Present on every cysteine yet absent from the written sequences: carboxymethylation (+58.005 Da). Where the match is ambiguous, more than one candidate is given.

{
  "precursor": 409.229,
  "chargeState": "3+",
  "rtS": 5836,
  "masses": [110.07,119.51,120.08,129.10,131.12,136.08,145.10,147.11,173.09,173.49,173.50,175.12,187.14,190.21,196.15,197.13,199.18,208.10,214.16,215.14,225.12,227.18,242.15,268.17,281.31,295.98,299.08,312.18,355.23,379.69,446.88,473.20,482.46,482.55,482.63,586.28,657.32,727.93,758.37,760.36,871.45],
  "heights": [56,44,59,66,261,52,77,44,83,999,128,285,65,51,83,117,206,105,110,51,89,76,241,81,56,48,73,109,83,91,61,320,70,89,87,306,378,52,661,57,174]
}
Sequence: LQILTALCHR
Confidence: near certain, 99%
Other possibilities: none close
Elemental formula: C53H92N16O15S | Calculated mass: 1224.6649 Da | Bonds covered: 8 of 9 | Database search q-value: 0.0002 | Taxon: Homo sapiens | Neutral mass: 1224.665 Da
Fragment annotation:
110.07  H immonium
145.10  internal TA-CO
173.09  internal TA
175.12  y1
187.14  internal LT-CO
197.13  internal LT-H2O
199.18  internal IL-CO
214.16  a2
215.14  internal LT
225.12  b2-NH3
227.18  internal IL
242.15  b2
299.08  internal CH
312.18  y2
355.23  b3
379.69  y6(2+)
473.20  y3
586.28  y4
657.32  y5
758.37  y6
871.45  y7

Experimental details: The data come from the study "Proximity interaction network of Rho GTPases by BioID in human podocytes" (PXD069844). Origin (species): Homo sapiens. Proteins were proteolysed with trypsin. Data acquired on Orbitrap Fusion.